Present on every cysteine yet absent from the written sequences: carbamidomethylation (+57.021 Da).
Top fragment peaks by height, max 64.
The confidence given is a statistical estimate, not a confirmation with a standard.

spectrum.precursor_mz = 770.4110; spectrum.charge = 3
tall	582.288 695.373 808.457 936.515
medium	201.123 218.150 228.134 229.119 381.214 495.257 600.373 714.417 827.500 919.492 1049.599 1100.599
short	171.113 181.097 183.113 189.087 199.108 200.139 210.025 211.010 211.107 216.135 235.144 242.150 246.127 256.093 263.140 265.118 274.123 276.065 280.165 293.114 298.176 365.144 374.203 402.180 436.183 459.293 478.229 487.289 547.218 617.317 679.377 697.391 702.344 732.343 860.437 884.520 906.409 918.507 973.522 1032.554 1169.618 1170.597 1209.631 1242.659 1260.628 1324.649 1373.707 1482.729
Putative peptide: TSKGLLNLGTDCLQLLSNYAK
Reliability: 0.99
Not ruled out: none
PTMs: only the fixed ones | Formula: C100H169N27O33S | Theoretical neutral mass: 2308.2097 Da | Error: +0.6 ppm | Share of listed intensity explained: 80% | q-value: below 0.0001
Peak labels: int(GL) at 171.11, b_2 at 189.09, y_2-H2O at 200.14, y_2-NH3 at 201.12, int(SK) at 216.14, y_2 at 218.15, int(LN) at 228.13, b_5-H2O++ at 235.14, int(LQ) at 242.15, int(CL-CO) at 246.13, int(CL) at 274.12, int(DC) at 276.07, int(SNY) at 365.14, b_4 at 374.20, y_3 at 381.21, int(CLQ) at 402.18, int(SNYA) at 436.18, a_5 at 459.29, y_4-NH3 at 478.23, b_5 at 487.29, y_4 at 495.26, y_5 at 582.29, b_6 at 600.37, y_6 at 695.37, b_7-NH3 at 697.39, b_7 at 714.42, y_7 at 808.46, b_8 at 827.50, b_9 at 884.52, y_8-H2O at 918.51, y_8-NH3 at 919.49, y_8 at 936.52, y_9 at 1049.60, b_11 at 1100.60, y_10 at 1209.63, b_12 at 1260.63, y_11 at 1324.65, b_13 at 1373.71, y_13 at 1482.73

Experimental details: Species listed for the study: Leishmania tarentolae and Trypanosoma cruzi cruzi. The proteins were cleaved with trypsin. The mass spectrometer used was Q Exactive, with HCD as the fragmentation method.